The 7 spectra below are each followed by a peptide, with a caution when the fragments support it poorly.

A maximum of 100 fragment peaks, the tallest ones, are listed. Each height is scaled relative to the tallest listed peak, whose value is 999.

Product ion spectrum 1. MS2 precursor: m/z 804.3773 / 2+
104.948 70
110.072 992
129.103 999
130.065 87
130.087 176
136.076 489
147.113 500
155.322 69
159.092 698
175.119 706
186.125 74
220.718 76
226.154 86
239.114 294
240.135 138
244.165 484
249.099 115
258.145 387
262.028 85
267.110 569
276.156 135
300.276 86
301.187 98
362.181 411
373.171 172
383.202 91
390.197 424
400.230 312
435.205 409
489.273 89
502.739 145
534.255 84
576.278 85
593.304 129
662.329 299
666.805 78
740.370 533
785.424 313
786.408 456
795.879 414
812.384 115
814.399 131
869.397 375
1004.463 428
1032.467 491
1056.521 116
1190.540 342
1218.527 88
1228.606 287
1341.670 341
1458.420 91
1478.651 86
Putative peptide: RGMHSATAGYWNEK
Posterior probability: 90%
Matched peaks: imm H = 110.072, y1-H2O = 129.103, y1-NH3 = 130.087, imm Y = 136.076, y1 = 147.113, imm W = 159.092, y2-H2O = 258.145, y2 = 276.156, y3-NH3 = 373.171, y3 = 390.197, b9(2+) = 435.205, y4 = 576.278, b12(2+) = 666.805, b8 = 812.384, b9 = 869.397, b10 = 1032.467

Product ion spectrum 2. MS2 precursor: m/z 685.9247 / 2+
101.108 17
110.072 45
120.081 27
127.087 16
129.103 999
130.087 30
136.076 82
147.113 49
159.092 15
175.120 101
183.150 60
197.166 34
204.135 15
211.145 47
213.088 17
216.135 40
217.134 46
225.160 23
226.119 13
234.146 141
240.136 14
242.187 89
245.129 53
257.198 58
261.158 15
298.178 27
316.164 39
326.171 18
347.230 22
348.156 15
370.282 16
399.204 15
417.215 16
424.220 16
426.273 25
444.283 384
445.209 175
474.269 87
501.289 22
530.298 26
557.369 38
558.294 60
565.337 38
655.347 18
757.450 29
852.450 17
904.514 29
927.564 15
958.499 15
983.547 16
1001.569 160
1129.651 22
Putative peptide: LKKPFAEIPLSK
Posterior probability: 99%
Matched peaks: imm K = 101.108, imm F = 120.081, y1-H2O = 129.103, y1-NH3 = 130.087, y1 = 147.113, y2-H2O = 216.135, b2-NH3 = 225.160, y2 = 234.146, b2 = 242.187, int(PLS) = 298.178, int(PFA) = 316.164, y3 = 347.230, int(FAE) = 348.156, b3 = 370.282, y4-H2O = 426.273, y4 = 444.283, int(PFAE) = 445.209, y9(2+) = 501.289, y5 = 557.369, int(PFAEI) = 558.294, y10(2+) = 565.337, int(PFAEIP) = 655.347, y7 = 757.450, y8 = 904.514, b8 = 927.564, y9 = 1001.569

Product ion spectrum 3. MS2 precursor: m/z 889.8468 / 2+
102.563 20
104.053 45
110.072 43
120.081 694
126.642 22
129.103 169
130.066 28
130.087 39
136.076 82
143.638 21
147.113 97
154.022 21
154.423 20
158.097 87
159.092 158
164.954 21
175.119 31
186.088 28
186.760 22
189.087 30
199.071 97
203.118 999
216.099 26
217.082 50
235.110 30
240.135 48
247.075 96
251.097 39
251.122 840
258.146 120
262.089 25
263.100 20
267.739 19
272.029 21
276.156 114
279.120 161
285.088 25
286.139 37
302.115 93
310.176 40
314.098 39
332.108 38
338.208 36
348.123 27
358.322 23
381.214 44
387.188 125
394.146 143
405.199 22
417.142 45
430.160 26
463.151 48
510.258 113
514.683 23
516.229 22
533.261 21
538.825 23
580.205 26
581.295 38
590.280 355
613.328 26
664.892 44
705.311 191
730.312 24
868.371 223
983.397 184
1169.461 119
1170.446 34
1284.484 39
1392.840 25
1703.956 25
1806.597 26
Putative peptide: FMDTDWDYDGQEEK
Posterior probability: 99%
Matched peaks: imm M = 104.053, imm F = 120.081, y1-H2O = 129.103, y1-NH3 = 130.087, imm Y = 136.076, y1 = 147.113, imm W = 159.092, int(GQ) = 186.088, int(DT-CO) = 189.087, int(DT-H2O) = 199.071, int(DT) = 217.082, int(MD) = 247.075, a2 = 251.122, y2-H2O = 258.146, y2 = 276.156, b2 = 279.120, int(DW) = 302.115, int(DTD-H2O) = 314.098, int(DTD) = 332.108, int(MDT) = 348.123, y3-H2O = 387.188, b3 = 394.146, y3 = 405.199, int(DWD) = 417.142, int(DGQE) = 430.160, int(MDTD) = 463.151, y4-NH3 = 516.229, y4 = 533.261, int(DWDY) = 580.205, y5 = 590.280, y6 = 705.311, y7 = 868.371, y8 = 983.397, y9 = 1169.461, y10 = 1284.484

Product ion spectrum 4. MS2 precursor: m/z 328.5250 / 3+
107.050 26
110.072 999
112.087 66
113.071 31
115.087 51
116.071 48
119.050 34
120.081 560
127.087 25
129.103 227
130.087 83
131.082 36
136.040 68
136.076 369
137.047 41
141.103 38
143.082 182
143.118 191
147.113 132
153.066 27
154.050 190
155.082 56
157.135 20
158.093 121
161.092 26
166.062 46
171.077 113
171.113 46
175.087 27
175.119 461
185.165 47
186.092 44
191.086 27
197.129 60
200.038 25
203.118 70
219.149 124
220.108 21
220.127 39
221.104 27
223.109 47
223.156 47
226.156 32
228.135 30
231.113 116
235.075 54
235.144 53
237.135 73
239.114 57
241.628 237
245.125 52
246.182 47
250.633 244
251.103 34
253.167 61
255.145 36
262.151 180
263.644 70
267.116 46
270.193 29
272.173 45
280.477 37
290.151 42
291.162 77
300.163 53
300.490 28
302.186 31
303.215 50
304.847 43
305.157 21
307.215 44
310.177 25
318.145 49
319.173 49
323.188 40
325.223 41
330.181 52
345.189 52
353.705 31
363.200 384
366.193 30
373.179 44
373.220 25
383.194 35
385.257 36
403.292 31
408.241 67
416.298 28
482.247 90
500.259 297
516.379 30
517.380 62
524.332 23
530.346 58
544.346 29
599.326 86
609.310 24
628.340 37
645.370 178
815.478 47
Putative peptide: APGIDNLKR
Posterior probability: 90%
Matched peaks: imm R-NH3 = 112.087, a2 = 141.103, y1-NH3 = 158.093, y1 = 175.119, y2 = 303.215, y8(3+) = 304.847, y5(2+) = 323.188, y7(2+) = 408.241, y3 = 416.298, y4 = 530.346, y5-NH3 = 628.340, y5 = 645.370, y7 = 815.478

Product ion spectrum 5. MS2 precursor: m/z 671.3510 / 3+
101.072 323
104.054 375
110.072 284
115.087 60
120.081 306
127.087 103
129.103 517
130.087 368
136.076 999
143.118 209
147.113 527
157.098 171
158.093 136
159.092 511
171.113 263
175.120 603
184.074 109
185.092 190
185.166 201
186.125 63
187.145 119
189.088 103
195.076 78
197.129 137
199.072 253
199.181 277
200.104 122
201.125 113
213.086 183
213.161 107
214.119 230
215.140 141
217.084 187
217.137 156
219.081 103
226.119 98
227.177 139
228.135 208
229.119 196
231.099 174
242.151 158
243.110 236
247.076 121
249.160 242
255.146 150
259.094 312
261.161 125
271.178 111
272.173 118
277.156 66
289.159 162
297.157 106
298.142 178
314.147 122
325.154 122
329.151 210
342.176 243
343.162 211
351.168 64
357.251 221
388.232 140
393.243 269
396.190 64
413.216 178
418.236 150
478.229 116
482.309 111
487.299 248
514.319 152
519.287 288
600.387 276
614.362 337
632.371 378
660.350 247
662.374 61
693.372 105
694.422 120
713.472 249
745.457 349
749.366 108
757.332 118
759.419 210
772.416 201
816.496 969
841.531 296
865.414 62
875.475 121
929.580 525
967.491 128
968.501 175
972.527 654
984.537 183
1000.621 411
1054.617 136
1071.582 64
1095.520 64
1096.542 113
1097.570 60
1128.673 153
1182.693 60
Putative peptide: DTVPAGTGMQNVQLLVVNR
Posterior probability: 90%
Matched peaks: imm Q = 101.072, imm M = 104.054, y1-NH3 = 158.093, y1 = 175.120, a2 = 189.088, b2-H2O = 199.072, b2 = 217.084, y2 = 289.159, b3-H2O = 298.142, y3 = 388.232, y4 = 487.299, y5 = 600.387, y6 = 713.472, y7 = 841.531, y10 = 1182.693

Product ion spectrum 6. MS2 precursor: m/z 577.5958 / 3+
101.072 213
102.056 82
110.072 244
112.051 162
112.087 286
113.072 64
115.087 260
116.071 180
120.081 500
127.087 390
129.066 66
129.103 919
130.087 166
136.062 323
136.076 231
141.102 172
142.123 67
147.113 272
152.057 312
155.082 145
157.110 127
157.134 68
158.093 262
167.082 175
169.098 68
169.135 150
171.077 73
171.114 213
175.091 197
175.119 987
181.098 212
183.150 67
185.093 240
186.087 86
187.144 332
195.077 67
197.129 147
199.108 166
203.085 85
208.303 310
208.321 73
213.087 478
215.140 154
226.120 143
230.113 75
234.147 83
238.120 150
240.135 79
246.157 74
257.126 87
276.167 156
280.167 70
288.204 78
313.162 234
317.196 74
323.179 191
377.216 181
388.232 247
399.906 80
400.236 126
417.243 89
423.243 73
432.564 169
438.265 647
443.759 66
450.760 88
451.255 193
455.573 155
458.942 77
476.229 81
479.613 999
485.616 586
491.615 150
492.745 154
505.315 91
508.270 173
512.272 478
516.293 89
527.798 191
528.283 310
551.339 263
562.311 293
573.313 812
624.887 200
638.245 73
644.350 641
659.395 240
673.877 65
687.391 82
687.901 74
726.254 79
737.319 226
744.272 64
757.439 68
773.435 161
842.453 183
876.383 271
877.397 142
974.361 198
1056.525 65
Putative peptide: S[+79.9663]RSYSTPDIAGQAAAR
Posterior probability: 30%
Not ruled out: SRS[+79.9663]YSTPDIAGQAAAR (30%); SRSYST[+79.9663]PDIAGQAAAR (15%); SRSYS[+79.9663]TPDIAGQAAAR (15%)
Too few site-determining ions to place the modification firmly.
Matched peaks, assuming the first: imm Q = 101.072, imm R-NH3 = 112.087, imm Y = 136.076, y1-H2O = 157.110, y1-NH3 = 158.093, y1 = 175.119, y2 = 246.157, int(AGQ) = 257.126, b3-H3PO4 = 313.162, y3 = 317.196, y4 = 388.232, b4-H3PO4 = 476.229, y5 = 516.293, y6 = 573.313, y7 = 644.350, b6-H2O = 744.272, y8 = 757.439, b8-H3PO4 = 876.383, b8 = 974.361

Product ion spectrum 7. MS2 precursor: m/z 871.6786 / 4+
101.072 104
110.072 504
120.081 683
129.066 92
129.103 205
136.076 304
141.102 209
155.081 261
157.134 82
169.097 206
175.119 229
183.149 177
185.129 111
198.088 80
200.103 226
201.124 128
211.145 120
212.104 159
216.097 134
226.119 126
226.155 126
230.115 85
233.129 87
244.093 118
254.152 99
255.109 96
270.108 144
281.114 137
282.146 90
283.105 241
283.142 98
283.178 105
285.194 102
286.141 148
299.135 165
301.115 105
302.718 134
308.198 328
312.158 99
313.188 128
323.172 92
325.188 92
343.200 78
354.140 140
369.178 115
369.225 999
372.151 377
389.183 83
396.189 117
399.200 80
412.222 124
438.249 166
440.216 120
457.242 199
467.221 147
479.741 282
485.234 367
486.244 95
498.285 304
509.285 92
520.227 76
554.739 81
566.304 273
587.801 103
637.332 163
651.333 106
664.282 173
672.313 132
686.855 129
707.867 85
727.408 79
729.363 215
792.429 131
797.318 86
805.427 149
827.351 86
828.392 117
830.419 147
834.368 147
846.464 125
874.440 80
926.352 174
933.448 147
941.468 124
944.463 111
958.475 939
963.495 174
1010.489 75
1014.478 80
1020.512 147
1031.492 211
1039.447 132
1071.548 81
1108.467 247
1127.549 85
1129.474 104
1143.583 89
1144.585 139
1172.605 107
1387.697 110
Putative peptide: GDAGALPPLPGAGSQSAGPGVSALAAALSNTYGAS[+79.9663]PPR
Posterior probability: 90%
Matched peaks: imm Q = 101.072, imm Y = 136.076, y1 = 175.119, int(AGA) = 200.103, int(GPG) = 212.104, a3 = 216.097, int(PGA) = 226.119, b3 = 244.093, int(PGV) = 254.152, b4-H2O = 283.105, int(PGAG) = 283.142, b4 = 301.115, int(LPP) = 308.198, int(AGAL) = 313.188, int(SALA) = 343.200, b5-H2O = 354.140, y3 = 369.225, b5 = 372.151, int(PGVSA) = 412.222, y4-H3PO4 = 438.249, a6 = 457.242, b6-H2O = 467.221, b6 = 485.234, y5-H3PO4 = 509.285, y6-H3PO4 = 566.304, y6 = 664.282, y7-H3PO4 = 729.363, b9 = 792.429, y7 = 827.351, y8-H3PO4 = 830.419, y19-NH3(2+) = 933.448, y9-H3PO4 = 944.463, y21-NH3(2+) = 1010.489, y10-H3PO4 = 1031.492, y10 = 1129.474, b14-H2O = 1143.583, y11-H3PO4 = 1144.585

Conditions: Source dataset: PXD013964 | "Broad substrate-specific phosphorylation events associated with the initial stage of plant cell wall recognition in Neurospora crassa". This one is from Neurospora crassa. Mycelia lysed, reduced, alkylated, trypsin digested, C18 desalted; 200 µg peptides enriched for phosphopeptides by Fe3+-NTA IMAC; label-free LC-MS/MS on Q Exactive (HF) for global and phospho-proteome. Protease: trypsin.